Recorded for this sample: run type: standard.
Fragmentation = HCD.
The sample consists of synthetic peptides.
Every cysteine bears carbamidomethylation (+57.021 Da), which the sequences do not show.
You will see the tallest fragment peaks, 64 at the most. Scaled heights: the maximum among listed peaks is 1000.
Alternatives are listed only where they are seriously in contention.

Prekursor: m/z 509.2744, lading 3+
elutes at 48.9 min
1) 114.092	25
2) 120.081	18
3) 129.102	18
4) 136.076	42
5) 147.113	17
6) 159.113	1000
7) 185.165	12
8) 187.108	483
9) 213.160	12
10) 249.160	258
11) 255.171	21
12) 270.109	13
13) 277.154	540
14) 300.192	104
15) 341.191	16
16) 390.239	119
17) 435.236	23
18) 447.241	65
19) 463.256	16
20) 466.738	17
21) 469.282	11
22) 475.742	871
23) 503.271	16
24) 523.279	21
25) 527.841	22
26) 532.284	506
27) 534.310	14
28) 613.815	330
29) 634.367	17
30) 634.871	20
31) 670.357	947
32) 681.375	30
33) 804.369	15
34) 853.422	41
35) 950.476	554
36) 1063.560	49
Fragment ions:
147.113  y1 +K
435.236  y3 +CK
534.310  y4 +V
681.375  y5 +F
341.191  y5++
853.422  y7 +GD
950.476  y8 +P
475.742  y8++
1063.560  y9 +L
532.284  y9++
613.815  y10++ +Y
670.357  y11++ +L
447.241  y11+++
187.108  b2 +SV
300.192  b3 +L
463.256  b4 +Y
129.102  y1-H2O
466.738  y8-H2O++
523.279  y9-H2O++
159.113  a2
503.271  parent-H2O+++
185.165  internal-VL-CO
213.160  internal-VL
249.160  internal-LY-CO
270.109  internal-PGD
277.154  internal-LY
390.239  internal-LYL
120.081  immonium F
136.076  immonium Y
Proposed peptide: SVLYLPGDFVCKK
Posterior probability: 99%
PTMs: only the fixed ones
Monoisotopic mass: 1524.8010 Da
Precursor mass error: +0.2 ppm
Bond coverage: 9 of 12
Order not shown by the fragments: S1-V2, G7-D8, C11-K12